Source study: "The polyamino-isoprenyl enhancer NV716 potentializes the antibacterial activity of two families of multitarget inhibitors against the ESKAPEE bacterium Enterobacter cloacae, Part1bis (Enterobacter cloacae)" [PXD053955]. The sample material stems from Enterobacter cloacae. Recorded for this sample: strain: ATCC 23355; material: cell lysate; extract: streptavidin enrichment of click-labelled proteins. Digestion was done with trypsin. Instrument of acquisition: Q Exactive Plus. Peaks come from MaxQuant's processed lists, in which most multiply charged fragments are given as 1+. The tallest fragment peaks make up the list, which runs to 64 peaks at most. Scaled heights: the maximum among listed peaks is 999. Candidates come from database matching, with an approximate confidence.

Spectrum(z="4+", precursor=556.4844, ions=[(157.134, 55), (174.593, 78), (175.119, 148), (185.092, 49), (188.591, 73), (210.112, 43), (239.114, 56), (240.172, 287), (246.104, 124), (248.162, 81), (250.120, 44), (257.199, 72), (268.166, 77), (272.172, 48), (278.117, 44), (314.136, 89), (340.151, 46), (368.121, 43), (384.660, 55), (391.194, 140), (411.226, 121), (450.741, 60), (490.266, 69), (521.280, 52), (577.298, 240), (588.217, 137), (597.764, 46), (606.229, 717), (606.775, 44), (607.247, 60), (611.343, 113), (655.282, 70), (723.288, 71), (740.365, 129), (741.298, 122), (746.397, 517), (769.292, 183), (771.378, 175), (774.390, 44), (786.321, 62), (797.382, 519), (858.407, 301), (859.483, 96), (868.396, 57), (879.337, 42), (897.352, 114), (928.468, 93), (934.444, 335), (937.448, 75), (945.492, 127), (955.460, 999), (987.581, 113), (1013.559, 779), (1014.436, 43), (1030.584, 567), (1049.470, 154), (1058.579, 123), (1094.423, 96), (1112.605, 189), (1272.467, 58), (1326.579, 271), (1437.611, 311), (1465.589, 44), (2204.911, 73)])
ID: HTHDDYQNYDHGYSVSER [0.99]
Mods: none
Calculated monoisotopic mass: 2221.9049 Da
Mass error: +1.6 ppm
Share of listed intensity explained: 40%
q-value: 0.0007
Protein: tRNA hydroxylation protein P (HWQ14_12780, A0A7H8UGA3)
Residues: 342-359
Peak labels:
y1	175.12
b3++	188.59
b2	239.11
b4++	246.10
internal HDD	368.12
y3	391.19
y4	490.27
y5	577.30
b5-H2O	588.22
y10-H2O++	597.76
b5	606.23
y10++	606.78
y11-NH3++	655.28
y6	740.37
a6	741.30
b6	769.29
y7	797.38
b7-H2O	879.34
b7	897.35
y8	934.44
y9	1049.47
b10-NH3	1272.47
y11	1326.58
y12-NH3	1437.61